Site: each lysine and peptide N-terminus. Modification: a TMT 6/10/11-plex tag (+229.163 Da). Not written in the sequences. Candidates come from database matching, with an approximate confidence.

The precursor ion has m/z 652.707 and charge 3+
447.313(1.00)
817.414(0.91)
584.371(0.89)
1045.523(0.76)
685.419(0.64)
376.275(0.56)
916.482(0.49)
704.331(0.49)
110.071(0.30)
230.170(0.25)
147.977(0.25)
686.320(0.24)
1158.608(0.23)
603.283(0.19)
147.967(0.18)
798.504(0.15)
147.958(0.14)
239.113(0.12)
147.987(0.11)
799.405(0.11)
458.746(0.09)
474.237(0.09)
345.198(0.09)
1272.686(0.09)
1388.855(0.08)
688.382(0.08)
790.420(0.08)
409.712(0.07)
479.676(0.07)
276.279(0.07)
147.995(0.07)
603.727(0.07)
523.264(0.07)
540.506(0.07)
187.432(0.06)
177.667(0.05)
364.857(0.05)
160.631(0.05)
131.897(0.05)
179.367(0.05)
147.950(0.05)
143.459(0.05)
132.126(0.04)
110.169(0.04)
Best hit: DEETLVELLTHAK
Conf.: 99%
Also possible: none found
Molecular formula: C81[13C]8H148N18[15N]2O28; Monoisotopic mass: 1955.0981 Da; Intensity explained: 78%; Backbone bonds with an ion: 12 of 12; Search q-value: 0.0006; Organism: Canis lupus; Measured neutral mass: 1955.099 Da; Peptide ends: one end was not made by the enzyme; Order taken from the database: none
Identified fragments:
110.071,H immonium
230.170,whole tag
239.113,int. TH
345.198,b1
376.275,y1
447.313,y2
474.237,b2
584.371,y3
603.283,b3
685.419,y4
686.320,b4-H2O
704.331,b4
798.504,y5
799.405,b5-H2O
817.414,b5
916.482,b6
1045.523,b7
1158.608,b8

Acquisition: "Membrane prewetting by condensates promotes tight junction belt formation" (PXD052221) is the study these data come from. Derived from Canis lupus familiaris. Sample conditions: strain: MDCK-II. The enzyme used for digestion was trypsin. Instrument: Orbitrap Fusion Lumos.